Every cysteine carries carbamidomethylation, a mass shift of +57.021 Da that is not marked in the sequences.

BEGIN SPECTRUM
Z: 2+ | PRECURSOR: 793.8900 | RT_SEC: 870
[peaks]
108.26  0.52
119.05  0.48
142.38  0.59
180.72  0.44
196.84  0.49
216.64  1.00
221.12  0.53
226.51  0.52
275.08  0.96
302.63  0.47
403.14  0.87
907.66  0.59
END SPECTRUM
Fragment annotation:
275.08  b2
403.14  b3
Best match: NCQVQTLHTNFPK
ID confidence: possible
Lower-ranked matches: none
Neutral mass: 1585.765 Da

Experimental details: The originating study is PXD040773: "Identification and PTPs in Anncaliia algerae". Sample from Anncaliia algerae. The study sought new polar tube proteins of the microsporidian Anncaliia algerae. Polar tubes were purified from germinated spores, and their proteins were extracted in three ways (total extract, SDS extract, and sequential SDS then DTT extract) and identified by LC-MS/MS. Digest: trypsin. Peptides were fragmented with HCD and the spectra were recorded on Q Exactive HF.